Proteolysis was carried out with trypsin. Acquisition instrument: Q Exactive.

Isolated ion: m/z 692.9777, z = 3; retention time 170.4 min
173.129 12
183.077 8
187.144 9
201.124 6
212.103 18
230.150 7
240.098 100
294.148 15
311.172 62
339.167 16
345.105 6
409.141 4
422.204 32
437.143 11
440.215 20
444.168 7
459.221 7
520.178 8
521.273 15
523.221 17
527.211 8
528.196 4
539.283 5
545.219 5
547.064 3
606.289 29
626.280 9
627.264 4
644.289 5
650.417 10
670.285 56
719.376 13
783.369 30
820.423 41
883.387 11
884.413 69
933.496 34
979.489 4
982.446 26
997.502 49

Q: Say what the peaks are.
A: 294.148 is y2, 523.221 is y4, 670.285 is y5, 783.369 is y6, 884.413 is y7, 997.502 is y8, 982.446 is y17 2+, 437.143 is b4, 230.150 is y2-CH4SO, 459.221 is y4-CH4SO, 606.289 is y5-CH4SO, 719.376 is y6-CH4SO, 820.423 is y7-CH4SO, 979.489 is y8-H2O, 183.077 is b2-H3PO4, 240.098 is b3-H3PO4, 339.167 is b4-H3PO4, 440.215 is b5-H3PO4, 520.178 is b5-H2O, 539.283 is b6-H3PO4, 883.387 is b9-H3PO4, 173.129 is VT-CO internal, 201.124 is VT internal, 345.105 is DDN internal

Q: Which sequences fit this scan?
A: [Acetyl]-AS[Phospho]GVTVDDNVLTIFNDM[Oxidation]K - 99%

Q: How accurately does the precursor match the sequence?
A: The theoretical m/z is 692.9780, which gives an error of -0.5 ppm.

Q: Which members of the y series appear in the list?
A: y2, y4, y5, y6, y7, y8 and y17.

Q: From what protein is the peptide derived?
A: Cofilin-1 (cfl1, A0A6P6L9Z3, Carassius auratus), residues 2 to 19.